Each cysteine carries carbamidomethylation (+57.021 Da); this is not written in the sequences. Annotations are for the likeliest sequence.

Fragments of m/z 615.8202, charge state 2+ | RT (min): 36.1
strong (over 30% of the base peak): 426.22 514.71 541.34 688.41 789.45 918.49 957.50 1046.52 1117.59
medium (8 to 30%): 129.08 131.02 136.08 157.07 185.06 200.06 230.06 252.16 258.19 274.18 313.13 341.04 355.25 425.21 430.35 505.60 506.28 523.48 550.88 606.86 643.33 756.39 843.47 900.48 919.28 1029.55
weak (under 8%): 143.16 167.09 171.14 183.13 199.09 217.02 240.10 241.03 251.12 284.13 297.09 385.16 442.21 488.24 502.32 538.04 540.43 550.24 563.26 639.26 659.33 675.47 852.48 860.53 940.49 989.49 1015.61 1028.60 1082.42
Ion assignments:
y2	284.13
y3	355.25
y4	426.22
y5	541.34
y6	688.41
y7	789.45
y8	918.49
y9	1046.52
y10	1117.59
b3	313.13
b4	442.21
y8-H2O	900.48
y9-H2O^2	514.71
y10-H2O^2	550.24
b4-NH3	425.21
a2	157.07
y1 or b2	185.06
b10-NH3 or y9-NH3	1029.55
precursor-H2O^2	606.86
Candidates, best first:
#1 IAQETFDAAVR[Label:13C(6)15N(4)]: very high, 99%
Molecular formula: C47[13C]6H85N11[15N]4O18
Theoretical neutral mass: 1229.6280 Da
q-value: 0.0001
Organism: Homo sapiens
Order not shown by the fragments: V10-R11

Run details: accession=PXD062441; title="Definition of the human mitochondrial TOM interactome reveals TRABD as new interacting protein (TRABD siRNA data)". In terms of species, the sample is from Homo sapiens. Sample details: strain: HEK293 Flp-In T-REx; material: whole cell lysate; medium: SILAC DMEM high glucose with 10% dialyzed FBS; time: 72 h after siRNA transfection; silac mix: TRABD siRNA versus non-targeting siRNA. Peptides were generated by digestion with trypsin. Mass spectrometer Orbitrap Ascend, fragmentation HCD. Expect fragment mass errors of up to 0.5 m/z.